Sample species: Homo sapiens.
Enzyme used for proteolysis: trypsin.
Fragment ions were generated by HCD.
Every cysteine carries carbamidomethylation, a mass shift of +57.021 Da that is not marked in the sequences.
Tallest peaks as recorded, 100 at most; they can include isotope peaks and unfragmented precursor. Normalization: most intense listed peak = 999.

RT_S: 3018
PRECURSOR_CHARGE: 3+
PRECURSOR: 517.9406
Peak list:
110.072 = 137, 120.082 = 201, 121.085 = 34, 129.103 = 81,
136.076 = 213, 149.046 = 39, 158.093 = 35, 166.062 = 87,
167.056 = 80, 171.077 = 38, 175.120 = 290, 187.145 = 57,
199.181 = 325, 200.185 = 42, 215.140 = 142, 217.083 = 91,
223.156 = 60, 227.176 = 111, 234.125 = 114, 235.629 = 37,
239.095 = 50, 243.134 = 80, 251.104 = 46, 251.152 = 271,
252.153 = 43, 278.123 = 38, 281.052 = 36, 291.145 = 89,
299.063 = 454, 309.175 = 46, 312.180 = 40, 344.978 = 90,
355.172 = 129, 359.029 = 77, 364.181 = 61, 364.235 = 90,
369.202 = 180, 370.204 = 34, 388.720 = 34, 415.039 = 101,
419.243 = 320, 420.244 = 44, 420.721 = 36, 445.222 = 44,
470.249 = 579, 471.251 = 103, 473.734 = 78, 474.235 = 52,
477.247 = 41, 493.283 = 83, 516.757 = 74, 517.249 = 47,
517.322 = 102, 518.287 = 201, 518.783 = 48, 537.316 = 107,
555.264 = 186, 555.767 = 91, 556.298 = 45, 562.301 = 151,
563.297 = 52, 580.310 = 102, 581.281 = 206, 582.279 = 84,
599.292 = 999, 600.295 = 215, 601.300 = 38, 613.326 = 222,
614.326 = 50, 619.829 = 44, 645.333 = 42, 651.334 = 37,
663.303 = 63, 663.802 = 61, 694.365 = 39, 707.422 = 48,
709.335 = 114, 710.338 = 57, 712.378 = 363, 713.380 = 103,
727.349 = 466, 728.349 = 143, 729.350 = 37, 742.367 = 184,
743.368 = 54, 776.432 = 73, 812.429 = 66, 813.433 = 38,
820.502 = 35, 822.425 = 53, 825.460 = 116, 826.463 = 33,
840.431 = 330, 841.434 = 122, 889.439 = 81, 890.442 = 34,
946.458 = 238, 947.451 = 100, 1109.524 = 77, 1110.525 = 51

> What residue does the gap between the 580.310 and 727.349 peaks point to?
With a residue mass of 147.035, methionine (M) with oxidation matches the gap of 147.039.

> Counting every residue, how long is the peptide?
The peptide has 13 residues.

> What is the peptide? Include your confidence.
LHLESM(ox)LLETGHR
Est. probability: 99%

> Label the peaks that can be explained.
| m/z | ion |
|---|---|
| 110.07 | imm H |
| 158.09 | y1-NH3 |
| 175.12 | y1 |
| 199.18 | LL-CO internal |
| 200.19 | LL-CO internal 13C |
| 215.14 | LE-CO internal |
| 217.08 | ES internal |
| 223.16 | a2 |
| 227.18 | LL internal |
| 235.63 | y4^2 |
| 243.13 | LE internal |
| 251.15 | b2 |
| 252.15 | b2 13C |
| 291.15 | y5-H2O^2 |
| 312.18 | y2 |
| 355.17 | b6-H2O^2 |
| 364.18 | b6^2 |
| 364.24 | b3 |
| 369.20 | y3 |
| 370.20 | y3 13C |
| 420.72 | b7^2 |
| 470.25 | y4 |
| 471.25 | y4 13C |
| 493.28 | b4 |
| 562.30 | b5-H2O |
| 580.31 | b5 |
| 581.28 | y5-H2O |
| 582.28 | y5-H2O 13C |
| 599.29 | y5 |
| 600.30 | y5 13C |
| 601.30 | y5 13C2 |
| 651.33 | y11^2 |
| 694.37 | y6-H2O |
| 709.34 | b6-H2O |
| 710.34 | b6-H2O 13C |
| 712.38 | y6 |
| 713.38 | y6 13C |
| 727.35 | b6 |
| 728.35 | b6 13C |
| 729.35 | b6 13C2 |
| 776.43 | b7-CH4SO |
| 822.43 | b7-H2O |
| 825.46 | y7 |
| 826.46 | y7 13C |
| 840.43 | b7 |
| 841.43 | b7 13C |

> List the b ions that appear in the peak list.
b2, b3, b4, b5, b6 and b7.

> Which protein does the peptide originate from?
Cyclin-dependent kinase 2-interacting protein (CINP, Q9BW66), residues 198 to 210.